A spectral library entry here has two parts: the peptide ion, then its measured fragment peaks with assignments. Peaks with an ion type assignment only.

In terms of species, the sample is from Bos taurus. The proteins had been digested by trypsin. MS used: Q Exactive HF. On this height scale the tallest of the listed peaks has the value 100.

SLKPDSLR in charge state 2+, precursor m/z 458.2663
70.066 (5) = immonium P
84.081 (22) = immonium K-NH3
86.097 (10) = immonium L/I
173.128 (41) = a2
175.119 (45) = y1
201.123 (8) = b2
294.160 (6) = y5++
349.695 (7) = y6-NH3++
358.208 (36) = y6++
375.235 (19) = y3
490.258 (4) = y4
587.314 (100) = y5
715.410 (13) = y6
Chance of being right: 99%